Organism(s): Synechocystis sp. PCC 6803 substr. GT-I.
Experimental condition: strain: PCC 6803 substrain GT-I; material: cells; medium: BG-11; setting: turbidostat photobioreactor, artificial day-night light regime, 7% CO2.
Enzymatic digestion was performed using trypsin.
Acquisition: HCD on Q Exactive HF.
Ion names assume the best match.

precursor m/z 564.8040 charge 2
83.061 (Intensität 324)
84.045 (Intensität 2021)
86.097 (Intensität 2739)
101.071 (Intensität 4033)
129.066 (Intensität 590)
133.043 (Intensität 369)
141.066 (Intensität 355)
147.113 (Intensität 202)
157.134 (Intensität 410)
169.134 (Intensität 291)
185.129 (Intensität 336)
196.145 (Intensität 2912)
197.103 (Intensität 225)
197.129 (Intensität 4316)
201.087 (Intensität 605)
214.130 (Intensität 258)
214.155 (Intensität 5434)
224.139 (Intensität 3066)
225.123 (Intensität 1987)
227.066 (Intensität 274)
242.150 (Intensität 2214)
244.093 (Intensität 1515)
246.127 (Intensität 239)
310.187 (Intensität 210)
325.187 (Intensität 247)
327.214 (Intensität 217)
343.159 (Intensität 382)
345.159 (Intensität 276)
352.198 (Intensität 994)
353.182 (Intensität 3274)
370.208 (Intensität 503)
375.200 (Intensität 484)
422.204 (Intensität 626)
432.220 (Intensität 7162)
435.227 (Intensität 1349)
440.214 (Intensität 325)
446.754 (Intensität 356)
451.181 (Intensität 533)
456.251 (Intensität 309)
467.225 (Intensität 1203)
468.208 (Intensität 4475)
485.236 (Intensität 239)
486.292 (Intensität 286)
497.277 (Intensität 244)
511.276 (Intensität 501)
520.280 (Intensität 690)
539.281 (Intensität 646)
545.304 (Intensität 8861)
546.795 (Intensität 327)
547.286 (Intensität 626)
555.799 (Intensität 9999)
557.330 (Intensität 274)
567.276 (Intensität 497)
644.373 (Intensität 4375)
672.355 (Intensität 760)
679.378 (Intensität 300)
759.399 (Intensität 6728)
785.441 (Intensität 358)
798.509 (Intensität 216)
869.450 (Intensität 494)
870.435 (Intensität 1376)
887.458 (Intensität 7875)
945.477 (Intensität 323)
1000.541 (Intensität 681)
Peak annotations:
- prec-H2O^2, 555.799
- y5, 545.304
- y8, 887.458
- y4, 432.220
- y7, 759.399
- a2, 214.155
- b4-NH3, 468.208
- y6, 644.373
- a1, 101.071
- b3-NH3, 353.182
- b2-H2O, 224.139
- L/I immonium, 86.097
- b2, 242.150
- E-H2O immonium, 84.045
- b2-NH3, 225.123
- internal QD, 244.093
- y8-NH3, 870.435
- y8-H2O^2, 435.227
- b4-H2O, 467.225
- b3-H2O, 352.198
- b9^2, 520.280
- y9, 1000.541
- y2-H2O, 201.087
- b3, 370.208
- b9-H2O^2, 511.276
- b5-NH3, 567.276
- y8-H2O, 869.450
- y3, 375.200
- internal QDV, 343.159
- b8-H2O^2, 446.754
- b6-H2O, 679.378
- internal GR, 214.130
- b4, 485.236
- internal LGR, 327.214
What it could be: {"QLQDVLGREA": 0.99}
Elemental formula: C47H81N15O17 | Monoisotopic mass: 1127.5935 Da | Precursor mass error: -0.0 ppm | Matched intensity: 83% | Bonds covered: 8 of 9 | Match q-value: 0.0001 | Species: Synechocystis sp. | Observed mass: 1127.593 Da | Stretches of unproven order: R8-E9